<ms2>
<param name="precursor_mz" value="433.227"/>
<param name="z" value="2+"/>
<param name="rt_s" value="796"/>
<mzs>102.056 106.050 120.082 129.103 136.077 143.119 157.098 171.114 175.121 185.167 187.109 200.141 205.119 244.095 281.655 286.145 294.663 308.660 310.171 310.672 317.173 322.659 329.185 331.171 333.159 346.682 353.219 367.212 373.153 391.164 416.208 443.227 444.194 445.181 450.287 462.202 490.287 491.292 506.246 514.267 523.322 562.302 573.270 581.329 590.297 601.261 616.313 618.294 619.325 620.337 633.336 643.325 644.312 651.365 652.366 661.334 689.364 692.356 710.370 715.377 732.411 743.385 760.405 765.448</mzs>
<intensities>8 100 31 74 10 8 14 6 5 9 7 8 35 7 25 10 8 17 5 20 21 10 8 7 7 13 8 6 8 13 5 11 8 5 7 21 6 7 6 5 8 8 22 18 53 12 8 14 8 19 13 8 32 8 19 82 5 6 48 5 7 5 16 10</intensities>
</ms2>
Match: AKENFAVS
Probability: 98%
Elemental formula: C38H60N10O13 | Monoisotopic mass: 864.4341 Da | Explained intensity: 53% | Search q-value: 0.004 | Protein: Aspartate ammonia-lyase (SAMN02745219_01262, A0A1M6ENG9) | Protein positions: 39-46 | Peptide ends: one end was not made by the enzyme | Stretches of unproven order: A1-K2
Annotation: 106.050 y1+ | 205.119 y2+ | 200.141 b2+ | 329.185 b3+ | 443.227 b4+ | 590.297 b5+ | 661.334 b6+ | 331.171 b6++ | 760.405 b7+ | 187.109 y2-H2O+ | 573.270 b5-NH3+ | 643.325 b6-H2O+ | 644.312 b6-NH3+ | 322.659 b6-NH3++ | 562.302 a5+ | 633.336 a6+ | 732.411 a7+ | 143.119 int(AV-CO) | 171.114 int(AV) | 244.095 int(EN) | 333.159 int(NFA) | 373.153 int(ENF-H2O) | 391.164 int(ENF) | 462.202 int(ENFA) | 102.056 imm E | 120.082 imm F

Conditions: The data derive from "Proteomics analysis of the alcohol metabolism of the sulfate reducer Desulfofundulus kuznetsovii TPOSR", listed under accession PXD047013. Sample source (organism): Desulfofundulus sp. TPOSR. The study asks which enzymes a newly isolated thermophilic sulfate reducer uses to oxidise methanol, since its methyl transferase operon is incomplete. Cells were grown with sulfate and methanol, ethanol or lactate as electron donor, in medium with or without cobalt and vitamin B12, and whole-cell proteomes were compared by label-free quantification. Conditions of this sample: strain: TPOSR (DSM 110707); genome: GCF_011393055.1; material: cells; treatment: methanol (20 mM) as electron donor; time: mid-exponential phase. Proteolytic enzyme: trypsin. Spectra were acquired by HCD fragmentation; the instrument was Orbitrap Exploris 480.